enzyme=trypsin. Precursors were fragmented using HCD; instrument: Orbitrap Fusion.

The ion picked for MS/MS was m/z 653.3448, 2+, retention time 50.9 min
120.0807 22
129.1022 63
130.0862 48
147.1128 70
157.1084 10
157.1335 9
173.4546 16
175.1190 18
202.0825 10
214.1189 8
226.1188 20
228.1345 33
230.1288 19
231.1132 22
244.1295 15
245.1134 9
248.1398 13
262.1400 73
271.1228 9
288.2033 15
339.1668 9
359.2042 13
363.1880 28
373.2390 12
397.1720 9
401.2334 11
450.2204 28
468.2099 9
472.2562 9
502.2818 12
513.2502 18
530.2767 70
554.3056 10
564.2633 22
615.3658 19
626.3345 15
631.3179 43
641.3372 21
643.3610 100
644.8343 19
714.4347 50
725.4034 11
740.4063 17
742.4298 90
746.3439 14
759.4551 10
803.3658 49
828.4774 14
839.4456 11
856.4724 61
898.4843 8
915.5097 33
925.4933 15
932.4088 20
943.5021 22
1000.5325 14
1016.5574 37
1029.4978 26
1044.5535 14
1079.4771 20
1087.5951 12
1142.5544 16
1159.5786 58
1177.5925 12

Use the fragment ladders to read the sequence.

A neutral mass of 1304.675 Da follows from the precursor at m/z 653.3448 with charge 2+.

y series (read from the C-terminus; start 19.018, water plus a proton):
y1 147.1128: +128.0950 = K
y2 262.1400: +115.0272 = D
y3 363.1880: +101.0480 = T
y4 450.2204: +87.0324 = S
y5 564.2633: +114.0429 = N
How far from the last y ion to MH+? 741.42 = a stretch that the mass alone does not identify

Beginning at a proton (1.007), read the b ions from the N-terminus:
b 401.2334: +400.2261 = a stretch that the mass alone does not identify
b 530.2767: +129.0433 = E
b 643.3610: +113.0843 = L/I
b 742.4298: +99.0688 = V
b 856.4724: +114.0426 = N
b 943.5021: +87.0297 = S
b 1044.5535: +101.0514 = T
b 1159.5786: +115.0251 = D
Difference between MH+ less water and the last b ion: 128.09 = K

From these steps alone: (400.2261 Da)ELVNSTDK. Each L may be isoleucine.

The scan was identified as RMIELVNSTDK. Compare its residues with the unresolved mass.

400.2261 Da is RMI, whose residues add up to 400.226.
Calculated mass 1304.676 Da; observed 1304.675 Da.

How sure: secure
Matched peaks: {"643.3610": "b5", "742.4298": "b6", "262.1400": "y2", "147.1128": "y1", "530.2767": "b4", "129.1022": "y1-18", "856.4724": "b7", "1159.5786": "b10", "714.4347": "a6", "130.0862": "y1-17", "1016.5574": "a9", "915.5097": "a8", "363.1880": "y3", "450.2204": "y4", "943.5021": "b8", "564.2633": "y5", "615.3658": "a5", "644.8343": "parent-17^2+", "513.2502": "b4-17", "1142.5544": "b10-17", "626.3345": "b5-17", "244.1295": "y2-18", "925.4933": "b8-18", "828.4774": "a7", "1000.5325": "y9-18", "1044.5535": "b9", "502.2818": "a4", "373.2390": "a3", "401.2334": "b3", "839.4456": "b7-17", "725.4034": "b6-17", "202.0825": "internal-NS", "245.1134": "y2-17", "472.2562": "b8^2+", "271.1228": "b2-17", "214.1189": "internal-VN"}